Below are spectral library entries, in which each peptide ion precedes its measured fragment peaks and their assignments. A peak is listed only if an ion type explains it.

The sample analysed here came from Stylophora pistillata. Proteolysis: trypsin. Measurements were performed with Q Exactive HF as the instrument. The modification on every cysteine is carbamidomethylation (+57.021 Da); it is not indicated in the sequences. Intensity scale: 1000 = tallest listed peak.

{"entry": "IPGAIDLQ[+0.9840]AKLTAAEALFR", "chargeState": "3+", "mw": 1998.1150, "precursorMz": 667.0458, "MZ": [120.081,155.081,175.119,183.149,200.139,211.144,215.138,226.118,311.208,339.202,454.230,506.308,560.327,595.847,629.350,635.349,706.385,716.909,774.422,777.424,830.965,878.471,894.994,943.521,991.556,1190.683], "abundance": [422,182,269,193,174,147,171,345,268,253,263,206,121,156,543,167,354,140,186,597,200,1000,708,426,576,136], "label": ["immonium F","int(PG)","y_1","a_2","int(AK)","b_2","int(LT)","int(PGA)","a_4","b_4","int(PGAID)","y_4","y_10++","y_11++","y_18+++","y_5","y_6","y_13++","y_14++","y_7","y_15++","y_8","y_17++","y_18++","y_9","y_11"]}
ID confidence: 0.95

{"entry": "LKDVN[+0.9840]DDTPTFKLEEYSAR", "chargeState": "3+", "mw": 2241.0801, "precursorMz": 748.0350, "MZ": [120.081,136.076,175.119,215.103,225.160,242.186,276.171,333.188,357.213,496.252,625.295,670.846,710.340,710.673,721.369,754.338,867.422,893.909,894.412,902.410,943.436,995.519,1000.959,1142.581,1247.573,1340.687], "abundance": [216,128,261,127,111,318,131,143,208,245,244,387,115,231,366,525,870,233,314,135,372,300,1000,166,180,431], "label": ["immonium F","immonium Y","y_1","int(DV)","b_2-NH3","b_2","int(FK)","y_3","b_3","y_4","y_5","y_11++","y_18+++","y_18+++ 13C","y_12++","y_6","y_7","y_15++","y_15++ 13C","b_8","y_16++","y_8","y_17++","y_9","b_11","y_11"]}
ID confidence: 0.95

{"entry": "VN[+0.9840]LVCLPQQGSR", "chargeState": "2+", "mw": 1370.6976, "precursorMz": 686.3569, "MZ": [175.119,201.124,213.160,215.103,226.119,229.118,260.107,300.192,319.173,328.186,373.191,447.230,488.217,575.291,655.312,672.342,785.428,928.430,945.458,1044.526,1157.608], "abundance": [83,122,42,137,42,152,140,150,40,243,73,53,86,42,59,1000,288,45,764,418,53], "label": ["y_1","int(N[+0.9840]L-CO)","int(LV)","b_2","int(PQ)","int(N[+0.9840]L)","int(VC)","a_3","y_3","b_3","int(LVC)","y_4","int(N[+0.9840]LVC)","y_5","y_6-NH3","y_6","y_7","y_8-NH3","y_8","y_9","y_10"]}
ID confidence: 0.98

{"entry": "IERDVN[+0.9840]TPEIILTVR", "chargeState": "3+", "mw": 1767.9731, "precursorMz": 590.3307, "MZ": [102.055,171.112,173.128,175.118,199.107,199.180,201.123,215.138,227.102,227.174,243.133,274.187,340.186,375.233,470.794,488.317,528.252,601.401,714.484,728.354,811.390,825.521,829.402,843.526,940.579,1055.497,1168.585], "abundance": [107,114,136,573,232,218,182,142,531,113,95,193,100,442,223,978,107,1000,657,668,251,103,641,313,288,683,183], "label": ["immonium E","int(TP-CO)","int(TV-CO)","y_1","int(TP)","int(II-CO)","int(TV)","a_2","int(PE)","int(II)","b_2","y_2","int(PEI)","y_3","y_8++","y_4","b_9++","y_5","y_6","b_6","b_7-H2O","y_7-H2O","b_7","y_7","y_8","b_9","b_10"]}
ID confidence: 0.98